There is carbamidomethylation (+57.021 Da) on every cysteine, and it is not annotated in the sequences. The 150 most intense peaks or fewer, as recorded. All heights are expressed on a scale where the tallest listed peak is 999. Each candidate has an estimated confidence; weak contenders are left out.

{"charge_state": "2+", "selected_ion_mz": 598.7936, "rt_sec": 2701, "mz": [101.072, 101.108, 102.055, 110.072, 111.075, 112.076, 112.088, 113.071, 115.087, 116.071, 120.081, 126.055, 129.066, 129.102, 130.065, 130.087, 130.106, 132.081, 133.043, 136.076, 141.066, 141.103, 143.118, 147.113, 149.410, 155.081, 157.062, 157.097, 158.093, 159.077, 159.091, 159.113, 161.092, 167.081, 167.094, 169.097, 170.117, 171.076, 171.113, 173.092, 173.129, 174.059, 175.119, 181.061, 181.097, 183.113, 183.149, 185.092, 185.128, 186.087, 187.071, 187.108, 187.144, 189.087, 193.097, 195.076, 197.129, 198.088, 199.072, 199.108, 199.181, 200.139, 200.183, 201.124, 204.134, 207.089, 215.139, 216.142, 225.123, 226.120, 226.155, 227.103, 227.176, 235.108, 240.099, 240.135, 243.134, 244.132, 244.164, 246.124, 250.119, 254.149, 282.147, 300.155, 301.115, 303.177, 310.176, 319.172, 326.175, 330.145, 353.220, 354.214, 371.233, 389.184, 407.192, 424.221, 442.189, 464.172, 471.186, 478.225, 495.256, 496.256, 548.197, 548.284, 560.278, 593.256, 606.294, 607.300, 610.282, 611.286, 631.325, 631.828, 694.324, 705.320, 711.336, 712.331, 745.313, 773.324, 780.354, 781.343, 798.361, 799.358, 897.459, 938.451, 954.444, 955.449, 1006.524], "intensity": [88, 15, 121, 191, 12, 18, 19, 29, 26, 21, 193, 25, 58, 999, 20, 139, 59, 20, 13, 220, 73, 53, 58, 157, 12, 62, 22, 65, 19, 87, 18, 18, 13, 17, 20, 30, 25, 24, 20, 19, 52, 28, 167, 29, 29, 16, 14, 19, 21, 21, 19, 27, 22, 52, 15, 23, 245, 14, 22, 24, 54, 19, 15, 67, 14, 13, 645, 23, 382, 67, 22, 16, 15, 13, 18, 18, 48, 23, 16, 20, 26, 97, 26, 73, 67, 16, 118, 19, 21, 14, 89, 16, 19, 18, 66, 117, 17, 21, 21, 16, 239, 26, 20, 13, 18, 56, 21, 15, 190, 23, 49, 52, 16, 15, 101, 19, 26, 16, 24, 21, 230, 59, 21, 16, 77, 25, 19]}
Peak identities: 147.113 is y1 +K, 310.176 is y2 +Y, 424.221 is y3 +N, 495.256 is y4 +A, 610.282 is y5 +N(+0.98), 711.336 is y6 +T, 798.361 is y7 +S, 954.444 is y9 +GV, 243.134 is b2 +EL, 300.155 is b3 +G, 129.102 is y1-H2O, 130.087 is y1-NH3, 407.192 is y3-NH3, 478.225 is y4-NH3, 593.256 is y5-NH3, 780.354 is y7-H2O, 781.343 is y7-NH3, 225.123 is b2-H2O, 282.147 is b3-H2O, 102.055 is a1, 215.139 is a2, 143.118 is internal LG-CO, 157.097 is internal GV, 158.093 is internal AN-CO, 159.077 is internal N(+0.98)A-CO, 159.113 is internal VS-CO, 161.092 is internal ST-CO, 169.097 is internal VS-H2O, 171.076 is internal ST-H2O, 171.113 is internal LG, 186.087 is internal AN, 187.071 is internal N(+0.98)A, 187.108 is internal VS, 189.087 is internal ST, 301.115 is internal N(+0.98)AN, 101.108 is immonium K, 136.076 is immonium Y, 130.106 is y1-H2O iso1, 216.142 is a2 iso1, 496.256 is y4 iso1, 611.286 is y5 iso1, 799.358 is y7 iso1, 955.449 is y9 iso1
Candidates, best first:
1) ELGVSTN(+0.98)ANYK (confidence 0.99)
PTMs: deamidation on N7
Elemental formula: C51H81N13O20
Theoretical neutral mass: 1195.5721 Da
Mass error: +0.5 ppm
Intensity explained: 62%
Bonds covered: 9 of 10
Protein's organism: Homo sapiens

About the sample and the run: This sample is of Homo sapiens origin. The sample: material: peripheral blood mononuclear cells; treatment: untreated control; extract: cytoplasmic proteins; method: LC-MS/MS, Q Exactive. Digestion of the proteins employed trypsin. The data were collected using HCD fragmentation.